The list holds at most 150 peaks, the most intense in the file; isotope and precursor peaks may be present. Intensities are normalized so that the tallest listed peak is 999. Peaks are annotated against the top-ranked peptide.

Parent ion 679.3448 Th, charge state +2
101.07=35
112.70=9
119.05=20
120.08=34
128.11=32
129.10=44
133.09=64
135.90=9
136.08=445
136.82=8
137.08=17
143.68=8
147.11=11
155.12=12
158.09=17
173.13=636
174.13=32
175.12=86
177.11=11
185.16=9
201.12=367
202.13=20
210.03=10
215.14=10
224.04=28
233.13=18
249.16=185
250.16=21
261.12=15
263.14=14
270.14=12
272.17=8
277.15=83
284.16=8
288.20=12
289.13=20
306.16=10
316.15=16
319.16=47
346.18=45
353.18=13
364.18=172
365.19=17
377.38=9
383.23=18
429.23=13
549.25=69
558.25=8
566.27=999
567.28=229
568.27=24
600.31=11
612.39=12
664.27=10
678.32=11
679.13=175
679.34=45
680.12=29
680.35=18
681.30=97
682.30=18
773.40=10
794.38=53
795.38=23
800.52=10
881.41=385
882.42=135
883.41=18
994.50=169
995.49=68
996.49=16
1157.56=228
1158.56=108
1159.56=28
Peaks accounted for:
- 136.08: imm. Y
- 137.08: imm. Y isotope
- 158.09: y1-NH3+
- 173.13: a2+
- 174.13: a2+ isotope
- 175.12: y1+
- 201.12: b2+
- 202.13: b2+ isotope
- 233.13: internal-PY-CO
- 249.16: internal-YL-CO
- 250.16: internal-YL-CO isotope
- 261.12: internal-PY
- 263.14: internal-VY
- 277.15: internal-YL
- 289.13: y2-NH3+
- 306.16: y2+
- 316.15: internal-SLD
- 346.18: b3-H2O+
- 364.18: b3+
- 365.19: b3+ isotope
- 549.25: y4-NH3+
- 566.27: y4+
- 567.28: y4+ isotope
- 664.27: y5-NH3+
- 679.34: prec++
- 681.30: y5+
- 682.30: y5+ isotope
- 794.38: y6+
- 881.41: y7+
- 882.42: y7+ isotope
- 883.41: y7+ 2nd isotope
- 994.50: y8+
- 995.49: y8+ isotope
- 996.49: y8+ 2nd isotope
- 1157.56: y9+
- 1158.56: y9+ isotope
- 1159.56: y9+ 2nd isotope
Ranking:
1. TVYLSLDPYMR 0.99
PTMs: none | Molecular formula: C62H96N14O18S | Theoretical neutral mass: 1356.6748 Da | Intensity explained: 86% | Measured neutral mass: 1356.675 Da

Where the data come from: The digesting enzyme was trypsin. Instrument = Q Exactive HF.